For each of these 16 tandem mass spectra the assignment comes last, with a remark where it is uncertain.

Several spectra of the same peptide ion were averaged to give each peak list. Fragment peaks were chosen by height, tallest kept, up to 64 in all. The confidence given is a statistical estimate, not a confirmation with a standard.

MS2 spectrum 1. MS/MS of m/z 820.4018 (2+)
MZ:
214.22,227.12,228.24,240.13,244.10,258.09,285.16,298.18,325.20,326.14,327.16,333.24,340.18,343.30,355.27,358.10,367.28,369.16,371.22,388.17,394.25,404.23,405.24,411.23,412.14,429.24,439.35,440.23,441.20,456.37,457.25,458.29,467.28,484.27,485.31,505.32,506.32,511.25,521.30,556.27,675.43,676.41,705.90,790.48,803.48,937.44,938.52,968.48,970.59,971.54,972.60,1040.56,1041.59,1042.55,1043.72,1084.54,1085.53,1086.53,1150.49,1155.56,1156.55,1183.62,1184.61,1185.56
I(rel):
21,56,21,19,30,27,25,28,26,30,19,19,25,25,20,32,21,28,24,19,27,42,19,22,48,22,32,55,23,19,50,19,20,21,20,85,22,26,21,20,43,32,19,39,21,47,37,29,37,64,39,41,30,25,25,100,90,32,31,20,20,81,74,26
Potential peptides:
1) GN[+0.9840]ANVVFFDGITAGEK [firm]
Theoretical neutral mass: 1638.7890 Da
Explained intensity: 40%
Species: Escherichia coli
Fragment assignments: y10 (1084.54), y5 (505.32), y11 (1183.62), y11 iso1 (1184.61), b3-NH3 (227.12), b5-NH3 (440.23), b5 (457.25), y9 (937.44), y7 (675.43), y4 (404.23), y8 (790.48), b4 (358.10), b3 (244.10), b4-H2O (340.18), a5 (429.24), y5 iso1 (506.32), b6 (556.27), y3 (333.24), b5 iso1 (458.29)

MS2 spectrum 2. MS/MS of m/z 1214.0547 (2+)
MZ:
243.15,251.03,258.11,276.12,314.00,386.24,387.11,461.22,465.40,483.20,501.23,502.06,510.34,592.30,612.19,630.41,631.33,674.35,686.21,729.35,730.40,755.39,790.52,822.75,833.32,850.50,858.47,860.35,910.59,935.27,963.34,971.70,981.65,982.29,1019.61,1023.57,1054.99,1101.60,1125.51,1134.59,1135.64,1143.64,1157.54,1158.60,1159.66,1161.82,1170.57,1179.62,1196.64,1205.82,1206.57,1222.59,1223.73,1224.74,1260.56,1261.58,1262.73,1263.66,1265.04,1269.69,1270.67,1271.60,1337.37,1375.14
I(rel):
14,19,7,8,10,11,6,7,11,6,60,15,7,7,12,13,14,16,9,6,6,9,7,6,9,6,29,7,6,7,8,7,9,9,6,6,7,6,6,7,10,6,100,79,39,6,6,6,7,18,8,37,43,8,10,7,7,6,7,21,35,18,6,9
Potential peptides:
1) ELAFEQM[+15.9949]NNAEYIEVEPEQK [firm]
Theoretical neutral mass: 2426.0948 Da
Explained intensity: 22%
Species: Escherichia coli
Fragment assignments: y4 (501.23), y7 (858.47), y4 iso1 (502.06), b2 (243.15), y5 (630.41), y5-H2O (612.19), y3-H2O (386.24), b3 (314.00), y2-NH3 (258.11), y9 (1134.59), b4 (461.22), y8 (971.70), y4-H2O (483.20), y6 (729.35)

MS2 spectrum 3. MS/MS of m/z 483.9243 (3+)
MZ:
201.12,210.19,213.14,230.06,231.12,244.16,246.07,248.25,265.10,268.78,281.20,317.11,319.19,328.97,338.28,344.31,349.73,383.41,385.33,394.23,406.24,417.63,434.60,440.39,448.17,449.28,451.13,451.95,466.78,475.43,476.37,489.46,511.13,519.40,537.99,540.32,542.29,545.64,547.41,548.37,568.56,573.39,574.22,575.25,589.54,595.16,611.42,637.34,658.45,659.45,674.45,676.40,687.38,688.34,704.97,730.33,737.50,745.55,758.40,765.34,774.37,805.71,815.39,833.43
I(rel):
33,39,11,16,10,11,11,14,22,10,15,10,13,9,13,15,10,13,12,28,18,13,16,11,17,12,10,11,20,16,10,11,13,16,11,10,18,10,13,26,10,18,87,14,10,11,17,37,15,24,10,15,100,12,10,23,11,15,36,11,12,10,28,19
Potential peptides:
1) EVFGDKSPAISATK [firm]
Theoretical neutral mass: 1448.7511 Da
Explained intensity: 27%
Species: Escherichia coli
Fragment assignments: y7 (687.38), a2 (201.12), b5 (548.37), y4 (406.24), y12++ (611.42), y5 (519.40), b6 (676.40), y7++ (344.31), y2 (248.25), y3 (319.19), y8 (774.37), y7 iso1 (688.34), y9++ (451.95), y11++ (537.99)

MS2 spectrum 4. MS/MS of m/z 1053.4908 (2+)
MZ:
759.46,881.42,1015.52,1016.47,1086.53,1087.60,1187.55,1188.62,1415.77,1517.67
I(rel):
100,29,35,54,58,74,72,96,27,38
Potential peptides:
1) MVNNMTDLTAQEPAWQTR [good]
Theoretical neutral mass: 2104.9670 Da
Explained intensity: 38%
Fragment assignments: y10 (1187.55), y9 (1086.53), y8 (1015.52), y15++ (881.42), y12 (1415.77)

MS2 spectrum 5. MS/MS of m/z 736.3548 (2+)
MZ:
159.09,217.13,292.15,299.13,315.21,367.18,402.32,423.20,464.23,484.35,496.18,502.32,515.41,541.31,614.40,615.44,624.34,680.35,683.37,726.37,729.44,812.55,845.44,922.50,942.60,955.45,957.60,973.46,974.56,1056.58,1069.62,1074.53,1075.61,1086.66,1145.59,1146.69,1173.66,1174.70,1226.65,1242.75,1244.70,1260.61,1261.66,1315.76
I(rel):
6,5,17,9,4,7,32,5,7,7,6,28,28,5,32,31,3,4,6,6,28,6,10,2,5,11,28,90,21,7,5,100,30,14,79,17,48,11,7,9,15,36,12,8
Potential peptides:
1) NPDATEDDVIAGVR [firm]
Theoretical neutral mass: 1470.6951 Da
Explained intensity: 64%
Species: Escherichia coli
Fragment assignments: y10 (1074.53), y9 (973.46), y11 (1145.59), y12 (1260.61), y4 (402.32), y6 (614.40), y10 iso1 (1075.61), y7 (729.44), y5 (515.41), y9 iso1 (974.56), y11 iso1 (1146.69), y12 iso1 (1261.66), y9-H2O (955.45), a3 (299.13), y10-H2O (1056.58), b7-NH3 (726.37), y8++ (423.20)

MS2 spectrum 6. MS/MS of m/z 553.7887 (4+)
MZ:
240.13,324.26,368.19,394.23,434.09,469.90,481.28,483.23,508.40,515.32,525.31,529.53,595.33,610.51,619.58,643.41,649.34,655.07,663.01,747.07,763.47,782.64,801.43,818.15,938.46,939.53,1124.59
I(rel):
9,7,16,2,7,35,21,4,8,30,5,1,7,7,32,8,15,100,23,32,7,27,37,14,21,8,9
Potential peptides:
1) M[+15.9949]YGLPAAAIAIWHSAKPENR [firm]
Theoretical neutral mass: 2211.1259 Da
Explained intensity: 85%
Species: Escherichia coli
Fragment assignments: y11++ (655.07), y7 (801.43), y8++ (469.90), y10++ (619.58), y13++ (747.07), y4 (515.32), y14++ (782.64), b4 (481.28), y8 (938.46), b3 (368.19), b6 (649.34), y15++ (818.15), y9 (1124.59), y8 iso1 (939.53), y5 (643.41), a8 (763.47), y10-H2O++ (610.51)

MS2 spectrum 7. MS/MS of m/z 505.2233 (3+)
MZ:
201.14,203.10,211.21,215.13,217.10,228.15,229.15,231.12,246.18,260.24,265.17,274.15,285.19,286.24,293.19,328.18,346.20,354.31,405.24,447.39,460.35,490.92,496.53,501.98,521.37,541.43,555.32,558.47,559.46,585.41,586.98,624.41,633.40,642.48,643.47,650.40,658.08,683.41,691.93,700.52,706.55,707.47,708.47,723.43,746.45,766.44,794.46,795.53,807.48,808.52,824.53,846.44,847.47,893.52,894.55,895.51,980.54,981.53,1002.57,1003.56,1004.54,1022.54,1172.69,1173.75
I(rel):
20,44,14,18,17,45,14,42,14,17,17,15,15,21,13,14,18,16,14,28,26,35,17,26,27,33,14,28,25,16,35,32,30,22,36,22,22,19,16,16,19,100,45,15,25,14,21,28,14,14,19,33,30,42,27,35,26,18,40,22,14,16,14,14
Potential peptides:
1) DDDSTSWGEAFKR [firm]
Theoretical neutral mass: 1512.6481 Da
Explained intensity: 38%
Species: Escherichia coli
Fragment assignments: y6 (707.47), y6 iso1 (708.47), a2 (203.10), b2 (231.12), y7 (893.52), y8++ (490.92), y9++ (541.43), y5-NH3 or y11-H2O++ (633.40), y7++ (447.39), y7 iso1 (894.55), y4 (521.37), y8 (980.54), y11++ (642.48), y5 (650.40), y2-NH3 (286.24), b3 (346.20), y8 iso1 (981.53), y6++ (354.31)

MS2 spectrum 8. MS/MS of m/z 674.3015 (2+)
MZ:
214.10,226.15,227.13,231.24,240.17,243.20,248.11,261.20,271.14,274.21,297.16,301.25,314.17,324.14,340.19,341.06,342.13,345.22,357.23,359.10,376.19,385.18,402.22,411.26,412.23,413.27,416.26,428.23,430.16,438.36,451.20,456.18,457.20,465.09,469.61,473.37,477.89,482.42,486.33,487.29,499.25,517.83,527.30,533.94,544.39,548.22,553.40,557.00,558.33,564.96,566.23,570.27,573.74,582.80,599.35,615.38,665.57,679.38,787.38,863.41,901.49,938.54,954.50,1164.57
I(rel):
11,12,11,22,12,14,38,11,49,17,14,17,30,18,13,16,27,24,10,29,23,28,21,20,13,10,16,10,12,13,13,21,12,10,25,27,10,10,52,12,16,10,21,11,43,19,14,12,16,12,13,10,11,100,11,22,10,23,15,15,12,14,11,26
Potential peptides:
1) AAQMAAAGQTAQND [firm]
Theoretical neutral mass: 1346.5885 Da
Explained intensity: 32%
Species: Escherichia coli
Fragment assignments: b3 (271.14), b6 (544.39), y2 (248.11), b4-NH3 (385.18), b5 (473.37), y3 (376.19), b7 (615.38), b5-NH3 (456.18), b6-NH3 (527.30), b4 (402.22), y5 (548.22), y8-NH3 (787.38), a3 (243.20), b10 (901.49), y4-NH3 (430.16), b11-H2O (954.50), p-H2O++ (665.57)

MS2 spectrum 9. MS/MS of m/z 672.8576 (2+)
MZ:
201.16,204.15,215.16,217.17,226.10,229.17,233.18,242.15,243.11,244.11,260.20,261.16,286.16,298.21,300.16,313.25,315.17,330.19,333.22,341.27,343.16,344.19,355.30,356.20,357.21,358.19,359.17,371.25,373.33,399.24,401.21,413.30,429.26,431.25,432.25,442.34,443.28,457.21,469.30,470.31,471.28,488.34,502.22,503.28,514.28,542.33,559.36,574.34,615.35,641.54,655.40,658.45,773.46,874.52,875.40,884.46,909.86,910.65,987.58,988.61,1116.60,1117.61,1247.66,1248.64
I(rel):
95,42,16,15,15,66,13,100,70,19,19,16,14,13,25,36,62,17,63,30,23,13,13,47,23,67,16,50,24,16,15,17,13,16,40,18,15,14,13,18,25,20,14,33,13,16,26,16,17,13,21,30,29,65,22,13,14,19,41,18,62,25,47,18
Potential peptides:
1) PMELTDVADLLK [firm]
Theoretical neutral mass: 1343.7007 Da
Explained intensity: 48%
Species: Escherichia coli
Fragment assignments: y2-H2O (242.15), a2 (201.16), b3 (358.19), b2 (229.17), y8 (874.52), y10 (1116.60), y11 (1247.66), y9 (987.58), y6 (658.45), y7 (773.46), y5 (559.36), b4 (471.28), y10 iso1 (1117.61), y3 (373.33), y8 iso1 (875.40), y4 (488.34), y2 (260.20), y11 iso1 (1248.64), y4-H2O (470.31), y9 iso1 (988.61), a3 (330.19), y5-NH3 (542.33), b3 iso1 (359.17), y3-H2O (355.30)

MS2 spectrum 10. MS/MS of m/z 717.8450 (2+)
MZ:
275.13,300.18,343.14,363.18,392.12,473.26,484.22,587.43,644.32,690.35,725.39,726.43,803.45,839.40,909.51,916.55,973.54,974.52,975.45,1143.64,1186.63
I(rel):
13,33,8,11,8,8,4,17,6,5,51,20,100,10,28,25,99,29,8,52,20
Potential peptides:
1) MC[+57.0215]VAGLN[+0.9840]TANVQR [fair]
2) MC[+57.0215]VAGLNTAN[+0.9840]VQR [speculative]
Species: Escherichia coli
Fragment assignments (best match): y7 (803.45), y9 (973.54), y11 (1143.64), y9 iso1 (974.52), y8 (916.55), y5 (587.43), b2-NH3 (275.13), a3 (363.18)

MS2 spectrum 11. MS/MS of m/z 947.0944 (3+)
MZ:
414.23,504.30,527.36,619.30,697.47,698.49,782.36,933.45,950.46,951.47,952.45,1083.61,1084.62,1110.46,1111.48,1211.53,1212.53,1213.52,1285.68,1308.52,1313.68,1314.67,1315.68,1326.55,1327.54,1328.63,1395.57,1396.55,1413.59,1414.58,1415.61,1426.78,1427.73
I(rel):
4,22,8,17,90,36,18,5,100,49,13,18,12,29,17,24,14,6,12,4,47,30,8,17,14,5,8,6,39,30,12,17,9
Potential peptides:
1) REQLGLPSSDTEISDTC[+57.0215]PAYDEEAR [firm]
Theoretical neutral mass: 2838.2614 Da
Explained intensity: 93%
Species: Escherichia coli
Fragment assignments: y8 (950.46), b6 (697.47), y8 iso1 (951.47), b12 (1313.68), y12 (1413.59), b6 iso1 (698.49), y12 iso1 (1414.58), b12 iso1 (1314.67), y9 (1110.46), y10 (1211.53), y4 (504.30), y6 (782.36), b10 (1083.61), b13 (1426.78), y9 iso1 (1111.48), y5 (619.30), y11 (1326.55), y10 iso1 (1212.53), y11 iso1 (1327.54), a12 (1285.68), b10 iso1 (1084.62), b13 iso1 (1427.73), b4 (527.36), y12-H2O (1395.57), y8-NH3 (933.45), y11-H2O (1308.52), b3 (414.23)

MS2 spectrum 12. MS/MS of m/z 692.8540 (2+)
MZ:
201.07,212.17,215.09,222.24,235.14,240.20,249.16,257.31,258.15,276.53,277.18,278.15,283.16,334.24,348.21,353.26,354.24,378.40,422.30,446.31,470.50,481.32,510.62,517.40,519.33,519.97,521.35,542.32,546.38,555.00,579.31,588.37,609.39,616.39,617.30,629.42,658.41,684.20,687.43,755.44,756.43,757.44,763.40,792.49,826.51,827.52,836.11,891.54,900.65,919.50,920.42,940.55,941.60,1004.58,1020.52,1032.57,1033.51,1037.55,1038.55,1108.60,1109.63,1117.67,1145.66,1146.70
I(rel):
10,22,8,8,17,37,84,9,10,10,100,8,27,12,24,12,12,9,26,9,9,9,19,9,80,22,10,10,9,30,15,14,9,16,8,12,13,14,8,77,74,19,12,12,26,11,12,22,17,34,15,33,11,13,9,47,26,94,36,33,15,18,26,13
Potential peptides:
1) FEAPNAPHVFQK [firm]
Theoretical neutral mass: 1383.6935 Da
Explained intensity: 50%
Species: Escherichia coli
Fragment assignments: b2 (277.18), y9 (1037.55), a2 (249.16), y9++ (519.33), y6 (755.44), y9 iso1 (1038.55), y10 (1108.60), y8 (940.55), y10++ (555.00), y3 (422.30), y7 (826.51), b3 (348.21), y10 iso1 (1109.63), y5 (658.41), y8 iso1 (941.60), y7 iso1 (827.52), y2-NH3 (258.15), b5-NH3 (542.32), y4 (521.35), y6++ (378.40)

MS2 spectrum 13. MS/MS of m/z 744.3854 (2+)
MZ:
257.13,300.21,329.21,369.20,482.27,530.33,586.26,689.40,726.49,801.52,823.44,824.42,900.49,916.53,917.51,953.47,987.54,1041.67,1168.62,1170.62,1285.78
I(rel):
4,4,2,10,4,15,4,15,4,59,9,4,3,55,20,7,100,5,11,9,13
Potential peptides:
1) AMVQAADLGTNIQR [good]
Theoretical neutral mass: 1486.7562 Da
Explained intensity: 78%
Species: Escherichia coli
Fragment assignments: y9 (987.54), y7 (801.52), y8 (916.53), y8 iso1 (917.51), y4 (530.33), y12 (1285.78), b12-NH3 or y11-H2O (1168.62), y10-NH3 (1041.67)

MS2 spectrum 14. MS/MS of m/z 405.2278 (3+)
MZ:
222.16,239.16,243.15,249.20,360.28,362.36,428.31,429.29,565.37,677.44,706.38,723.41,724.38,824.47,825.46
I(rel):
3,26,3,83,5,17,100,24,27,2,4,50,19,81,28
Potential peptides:
1) IYITGTHPGVR [good]
Theoretical neutral mass: 1212.6615 Da
Explained intensity: 92%
Species: Escherichia coli
Fragment assignments: y4 (428.31), a2 (249.20), y8 (824.47), y7 (723.41), y8 iso1 (825.46), y5 (565.37), y4 iso1 (429.29), y7 iso1 (724.38), y7++ or a3 (362.36), y7-NH3 (706.38)

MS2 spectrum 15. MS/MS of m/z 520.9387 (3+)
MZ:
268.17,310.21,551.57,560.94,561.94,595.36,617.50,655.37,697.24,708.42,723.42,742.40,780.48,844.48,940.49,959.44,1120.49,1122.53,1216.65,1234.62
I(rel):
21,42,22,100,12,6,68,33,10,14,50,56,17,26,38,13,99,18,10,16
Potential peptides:
1) LTLLYNTSENHQK [good]
Theoretical neutral mass: 1559.7944 Da
Explained intensity: 61%
Species: Escherichia coli
Fragment assignments: y9++ (560.94), y9 (1120.49), y10++ (617.50), y6 (742.40), b3-H2O (310.21), y5 (655.37), y10-NH3 (1216.65)

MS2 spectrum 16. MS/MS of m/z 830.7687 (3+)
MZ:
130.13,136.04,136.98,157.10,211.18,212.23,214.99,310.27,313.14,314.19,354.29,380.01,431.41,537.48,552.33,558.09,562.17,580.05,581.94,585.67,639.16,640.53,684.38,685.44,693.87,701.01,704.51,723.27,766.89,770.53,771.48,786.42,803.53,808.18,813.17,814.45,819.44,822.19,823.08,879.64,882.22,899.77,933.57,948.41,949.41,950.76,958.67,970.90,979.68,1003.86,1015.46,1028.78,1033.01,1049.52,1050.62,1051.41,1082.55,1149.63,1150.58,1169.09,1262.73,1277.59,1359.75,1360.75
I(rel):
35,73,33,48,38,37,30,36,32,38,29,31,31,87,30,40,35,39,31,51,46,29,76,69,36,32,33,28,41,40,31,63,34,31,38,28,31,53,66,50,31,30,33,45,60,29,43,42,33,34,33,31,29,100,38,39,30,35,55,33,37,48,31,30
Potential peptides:
1) AITIEELAQYPLVTYTFGFTGR [tentative]
Fragment assignments: y9 (1049.52), y5 (537.48), y6 (684.38), immonium Y (136.04), a2 or y1-H2O (157.10), y8 (948.41), b7 (770.53), y9 iso1 (1050.62), y2-NH3 (214.99)

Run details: The sample was prepared from Escherichia coli. Ions fragmented via HCD. Fragment masses are of low resolution, good to about 0.5 m/z.